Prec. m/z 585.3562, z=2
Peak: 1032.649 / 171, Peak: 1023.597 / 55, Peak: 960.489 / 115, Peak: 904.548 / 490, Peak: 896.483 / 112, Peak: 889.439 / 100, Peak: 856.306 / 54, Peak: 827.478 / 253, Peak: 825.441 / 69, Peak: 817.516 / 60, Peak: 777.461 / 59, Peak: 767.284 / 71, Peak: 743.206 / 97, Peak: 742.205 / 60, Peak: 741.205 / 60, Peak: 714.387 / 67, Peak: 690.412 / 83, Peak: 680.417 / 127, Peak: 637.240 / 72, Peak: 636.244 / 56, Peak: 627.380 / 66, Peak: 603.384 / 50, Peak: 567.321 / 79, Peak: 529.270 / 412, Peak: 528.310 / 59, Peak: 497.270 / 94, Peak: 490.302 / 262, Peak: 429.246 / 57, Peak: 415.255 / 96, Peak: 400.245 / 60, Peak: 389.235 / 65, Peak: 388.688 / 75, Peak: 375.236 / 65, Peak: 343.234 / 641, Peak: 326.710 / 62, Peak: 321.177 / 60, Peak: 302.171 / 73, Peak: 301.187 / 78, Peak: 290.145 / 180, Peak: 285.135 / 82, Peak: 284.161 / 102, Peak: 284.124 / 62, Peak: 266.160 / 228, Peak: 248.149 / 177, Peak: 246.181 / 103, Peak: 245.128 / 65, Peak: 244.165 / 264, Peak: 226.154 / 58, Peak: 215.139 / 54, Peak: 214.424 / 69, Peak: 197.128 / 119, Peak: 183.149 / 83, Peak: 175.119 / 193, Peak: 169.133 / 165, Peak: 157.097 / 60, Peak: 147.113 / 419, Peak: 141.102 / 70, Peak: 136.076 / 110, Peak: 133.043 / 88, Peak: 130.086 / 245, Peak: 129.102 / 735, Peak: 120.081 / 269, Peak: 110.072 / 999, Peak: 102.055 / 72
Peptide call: HKSTLIFPVK (prob. 99%)
Theoretical neutral mass: 1168.6968 Da; Bond coverage: 8 of 9; Protein's organism: Helicobacter cinaedi; Order not shown by the fragments: T4-L5
Identified fragments: immonium H = 110.072, immonium F = 120.081, y1-18 = 129.102, y1-17 = 130.086, y1 = 147.113, int(PV-28) = 169.133, int(PV) = 197.128, int(TL) = 215.139, int(FP) = 245.128, y2 = 246.181, b2-18 = 248.149, b2 = 266.160, int(STL-18) = 284.161, int(STL) = 302.171, y3 = 343.234, int(STLI) = 415.255, y4 = 490.302, b5 = 567.321, y5 = 603.384, b6 = 680.417, y7 = 817.516, b7 = 827.478, y8 = 904.548, b9 = 1023.597, y9 = 1032.649
Probable second peptide in the scan: LPADM[+15.9949]VVANPK [z=2] - y2 = 244.165, y4 = 429.246, y5 = 528.310, y6 = 627.380, y8 = 889.439

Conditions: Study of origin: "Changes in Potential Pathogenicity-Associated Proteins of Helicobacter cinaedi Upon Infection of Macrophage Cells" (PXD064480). Organism of origin: Helicobacter cinaedi CCUG 18818 = ATCC BAA-847. Sample conditions: strain: ATCC BAA-847. Proteins were cut into peptides with trypsin. The spectra were recorded on Q Exactive HF.